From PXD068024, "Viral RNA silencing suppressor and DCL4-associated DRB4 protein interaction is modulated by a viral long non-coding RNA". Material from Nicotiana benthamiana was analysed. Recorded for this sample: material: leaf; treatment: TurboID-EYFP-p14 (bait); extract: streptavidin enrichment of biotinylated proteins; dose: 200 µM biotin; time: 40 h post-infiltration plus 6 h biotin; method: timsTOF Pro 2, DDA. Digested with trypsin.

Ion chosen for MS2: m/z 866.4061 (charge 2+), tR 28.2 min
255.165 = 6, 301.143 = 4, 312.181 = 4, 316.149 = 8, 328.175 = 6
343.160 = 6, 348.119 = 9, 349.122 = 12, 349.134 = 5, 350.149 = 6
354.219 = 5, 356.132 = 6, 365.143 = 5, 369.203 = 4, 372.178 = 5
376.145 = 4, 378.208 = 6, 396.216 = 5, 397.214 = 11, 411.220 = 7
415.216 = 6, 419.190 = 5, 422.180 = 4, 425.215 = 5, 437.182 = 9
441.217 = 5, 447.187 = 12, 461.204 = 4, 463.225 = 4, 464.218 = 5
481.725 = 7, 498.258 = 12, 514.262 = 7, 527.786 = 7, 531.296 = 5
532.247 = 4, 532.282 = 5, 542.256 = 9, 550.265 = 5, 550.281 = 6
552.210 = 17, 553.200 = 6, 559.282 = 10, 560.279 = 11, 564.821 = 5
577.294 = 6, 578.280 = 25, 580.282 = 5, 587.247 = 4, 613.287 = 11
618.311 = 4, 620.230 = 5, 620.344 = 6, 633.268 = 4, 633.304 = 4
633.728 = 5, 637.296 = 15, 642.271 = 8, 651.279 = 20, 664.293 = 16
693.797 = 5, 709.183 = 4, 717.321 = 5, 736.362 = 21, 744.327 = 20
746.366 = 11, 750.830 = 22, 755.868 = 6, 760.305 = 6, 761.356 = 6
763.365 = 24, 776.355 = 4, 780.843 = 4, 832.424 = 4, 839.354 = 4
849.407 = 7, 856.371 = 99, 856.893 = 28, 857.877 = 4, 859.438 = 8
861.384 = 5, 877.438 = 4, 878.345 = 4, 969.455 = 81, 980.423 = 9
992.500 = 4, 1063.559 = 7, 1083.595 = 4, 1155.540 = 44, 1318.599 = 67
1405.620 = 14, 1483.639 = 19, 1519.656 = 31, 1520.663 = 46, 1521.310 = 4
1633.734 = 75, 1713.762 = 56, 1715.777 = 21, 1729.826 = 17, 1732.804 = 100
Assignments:
| m/z | ion |
|---|---|
| 411.220 | y3 |
| 498.258 | y4 |
| 613.287 | y5 |
| 856.371 | y7 |
| 969.455 | y8 |
| 1155.540 | y9 |
| 578.280 | y9²⁺ |
| 1318.599 | y10 |
| 1405.620 | y11 |
| 1519.656 | y12 |
| 577.294 | b5 |
| 763.365 | b6 |
| 839.354 | y7-NH3 |
| 651.279 | y10-NH3²⁺ |
| 397.214 | b4-NH3 |
| 559.282 | b5-H2O |
| 560.279 | b5-NH3 |
| 859.438 | b7-NH3 |
| 437.182 | int. SYW |
| 550.265 | int. SYWI |
| 1520.663 | y12 iso1 |
ID: VLNSYWINEDSTYK
Est. probability: 0.90
Also possible: n/a
Modifications: none; Molecular formula: C79H114N18O26; Calculated mass: 1730.8152 Da; Explained intensity: 41%